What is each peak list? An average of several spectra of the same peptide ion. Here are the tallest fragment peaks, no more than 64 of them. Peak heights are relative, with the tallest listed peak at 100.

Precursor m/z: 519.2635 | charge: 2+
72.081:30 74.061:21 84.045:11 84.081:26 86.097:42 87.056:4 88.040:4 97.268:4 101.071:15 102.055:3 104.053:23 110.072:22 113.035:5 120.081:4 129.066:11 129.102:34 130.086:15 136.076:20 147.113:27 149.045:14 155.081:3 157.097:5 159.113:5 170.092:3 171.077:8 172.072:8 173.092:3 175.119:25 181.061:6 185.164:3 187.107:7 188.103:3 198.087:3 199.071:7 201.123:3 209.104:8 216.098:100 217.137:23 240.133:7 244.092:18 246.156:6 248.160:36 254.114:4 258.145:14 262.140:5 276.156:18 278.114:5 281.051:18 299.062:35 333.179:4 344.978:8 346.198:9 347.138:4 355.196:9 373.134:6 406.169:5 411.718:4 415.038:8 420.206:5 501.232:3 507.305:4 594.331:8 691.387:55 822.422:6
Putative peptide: TNMPSFGKR 99%
PTMs: none | Molecular formula: C44H72N14O13S | Calculated monoisotopic mass: 1036.5124 Da | Backbone bonds with an ion: 5 of 8 | Protein: Type I restriction enzyme EcoKI methylase subunit (hsdM, P08957) | Position in protein: 382-390 | Species: Escherichia coli | Residues whose order the peaks leave open: T1-N2, F6-K8
Peaks accounted for:
- 74.061: a1
- 84.081: K-NH3 immonium
- 87.056: N immonium
- 104.053: M immonium
- 120.081: F immonium
- 175.119: y1
- 188.103: a2
- 198.087: b2-H2O
- 199.071: b2-NH3
- 216.098: b2
- 346.198: y6^2
- 347.138: b3
- 411.718: y7^2
- 507.305: y4
- 594.331: y5
- 691.387: y6
- 822.422: y7

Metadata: The sample was prepared from Escherichia coli. How were the ions fragmented? By HCD.